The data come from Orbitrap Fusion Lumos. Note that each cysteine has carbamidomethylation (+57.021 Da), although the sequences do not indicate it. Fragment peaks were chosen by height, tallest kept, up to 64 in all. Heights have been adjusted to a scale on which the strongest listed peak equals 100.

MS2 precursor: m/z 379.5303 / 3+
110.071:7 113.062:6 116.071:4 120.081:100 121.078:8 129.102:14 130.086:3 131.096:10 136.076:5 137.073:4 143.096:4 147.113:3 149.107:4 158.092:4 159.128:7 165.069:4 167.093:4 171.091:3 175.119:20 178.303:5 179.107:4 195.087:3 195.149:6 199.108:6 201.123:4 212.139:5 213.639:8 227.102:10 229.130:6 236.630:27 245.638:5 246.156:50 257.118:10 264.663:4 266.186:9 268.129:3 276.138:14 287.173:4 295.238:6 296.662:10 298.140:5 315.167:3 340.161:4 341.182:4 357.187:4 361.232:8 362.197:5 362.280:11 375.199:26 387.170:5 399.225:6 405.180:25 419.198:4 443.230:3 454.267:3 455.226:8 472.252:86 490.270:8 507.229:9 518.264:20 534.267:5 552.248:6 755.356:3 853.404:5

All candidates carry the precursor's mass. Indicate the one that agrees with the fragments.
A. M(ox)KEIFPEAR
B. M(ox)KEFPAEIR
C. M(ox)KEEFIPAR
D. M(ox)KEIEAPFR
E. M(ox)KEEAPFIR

Answer: A (M(ox)KEIFPEAR).

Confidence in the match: confident
Fragment annotation:
- Imm-F, 120.081
- y1-NH3, 158.092
- y1, 175.119
- internal PE-CO, 199.108
- b2-CH4SO, 212.139
- internal PE, 227.102
- y2-NH3, 229.130
- y4++, 236.630
- y2, 246.156
- b2, 276.138
- internal PEA, 298.140
- b3-CH4SO, 341.182
- y3-H2O, 357.187
- y3, 375.199
- b3-H2O, 387.170
- b3, 405.180
- b4-CH4SO, 454.267
- y4-NH3, 455.226
- y4, 472.252
- a4, 490.270
- b4, 518.264